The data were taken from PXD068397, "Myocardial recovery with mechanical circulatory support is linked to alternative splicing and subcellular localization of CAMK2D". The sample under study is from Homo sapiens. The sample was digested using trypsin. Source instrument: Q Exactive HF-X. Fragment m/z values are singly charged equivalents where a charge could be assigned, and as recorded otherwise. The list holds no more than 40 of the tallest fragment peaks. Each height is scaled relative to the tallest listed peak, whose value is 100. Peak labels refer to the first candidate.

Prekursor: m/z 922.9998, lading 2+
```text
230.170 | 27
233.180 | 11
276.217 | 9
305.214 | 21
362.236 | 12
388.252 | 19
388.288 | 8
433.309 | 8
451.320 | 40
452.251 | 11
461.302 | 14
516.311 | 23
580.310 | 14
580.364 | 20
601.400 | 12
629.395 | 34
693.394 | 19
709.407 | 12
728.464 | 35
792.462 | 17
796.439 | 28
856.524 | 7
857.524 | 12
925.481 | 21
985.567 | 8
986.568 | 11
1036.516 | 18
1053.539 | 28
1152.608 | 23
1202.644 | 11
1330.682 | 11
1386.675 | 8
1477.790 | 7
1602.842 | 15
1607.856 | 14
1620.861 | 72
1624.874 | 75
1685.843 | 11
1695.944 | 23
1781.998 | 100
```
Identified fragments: 451.32 y1 | 580.36 y2 | 709.41 y3 | 796.44 y4 | 925.48 y5 | 1053.54 y6 | 1152.61 y7 | 452.25 b1 | 580.31 b2 | 693.39 b3 | 792.46 b4 | 433.31 y1-H2O | 1036.52 y6-NH3 | 516.31 b2-CH4SO | 629.40 b3-CH4SO | 728.46 b4-CH4SO | 856.52 b5-CH4SO | 985.57 b6-CH4SO | 1330.68 b9-CH4SO | 305.21 intact tag
Shortlist:
- [TMTpro]-M[Oxidation]QLVQESEEK[TMTpro] [near certain, 99%]
Modifications: a TMTpro tag on the N-terminus, oxidation on M1 and a TMTpro tag on K10
Elemental formula: C66[13C]14H135N15[15N]4O27S
Mass error: +0.2 ppm
Intensity explained: 46%
Protein: Protein PIGBOS1 (PIGBOS1, A0A0B4J2F0)
Observed mass: 1843.985 Da
Order not fixed by the main ion series: none